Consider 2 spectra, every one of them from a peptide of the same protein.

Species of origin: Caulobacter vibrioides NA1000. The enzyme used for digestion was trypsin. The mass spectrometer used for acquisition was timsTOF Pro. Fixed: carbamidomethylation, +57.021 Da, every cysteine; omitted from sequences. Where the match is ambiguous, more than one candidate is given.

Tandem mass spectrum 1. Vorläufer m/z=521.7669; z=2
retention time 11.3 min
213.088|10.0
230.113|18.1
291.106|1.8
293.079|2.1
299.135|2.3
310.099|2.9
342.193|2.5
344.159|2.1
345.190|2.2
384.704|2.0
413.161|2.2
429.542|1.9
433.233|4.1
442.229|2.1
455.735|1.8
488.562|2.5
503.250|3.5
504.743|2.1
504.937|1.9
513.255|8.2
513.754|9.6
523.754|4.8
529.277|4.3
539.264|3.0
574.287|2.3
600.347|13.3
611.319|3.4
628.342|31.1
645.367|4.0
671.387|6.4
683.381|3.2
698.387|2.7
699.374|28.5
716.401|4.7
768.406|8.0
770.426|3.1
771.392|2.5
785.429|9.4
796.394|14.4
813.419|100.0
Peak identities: b(8) (813.42), b(6) (628.34), b(7) (699.37), y(2) (230.11), b(8)-NH3 (796.39), a(6) (600.35), y(2)-NH3 (213.09), precursor-NH3++ isotope (513.75), a(8) (785.43), precursor-NH3++ (513.26), a(7) (671.39), b(5) (529.28), b(6)-NH3 (611.32), b(3) (345.19), y(3) (344.16), b(9)++ (455.74)
Possible sequences:
- TRSPSVANPN - 0.99

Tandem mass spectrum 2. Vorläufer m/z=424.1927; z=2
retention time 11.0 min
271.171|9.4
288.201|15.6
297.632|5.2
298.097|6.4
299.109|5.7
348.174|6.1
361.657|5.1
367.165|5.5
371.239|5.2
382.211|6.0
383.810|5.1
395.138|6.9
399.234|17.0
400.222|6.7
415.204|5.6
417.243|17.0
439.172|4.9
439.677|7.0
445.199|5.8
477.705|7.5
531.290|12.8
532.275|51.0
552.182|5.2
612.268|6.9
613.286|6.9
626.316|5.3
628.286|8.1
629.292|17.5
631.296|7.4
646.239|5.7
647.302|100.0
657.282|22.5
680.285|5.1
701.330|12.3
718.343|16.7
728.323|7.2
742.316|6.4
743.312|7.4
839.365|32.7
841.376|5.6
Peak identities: y(5) (647.30), y(4) (532.28), y(5)-H2O (629.29), y(3)-H2O (399.23), y(3) (417.24), y(6) (718.34), y(2) (288.20), y(3)-NH3 (400.22)
Possible sequences:
- EADN[Deamidated]EIR - 0.98

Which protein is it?
Vitamin B12 receptor (CCNA_01826, A0A0H3C7I0).

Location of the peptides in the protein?
TRSPSVANPN (354-363), EADNEIR (479-485).

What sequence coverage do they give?
That is 17 of 650 residues, so 3%.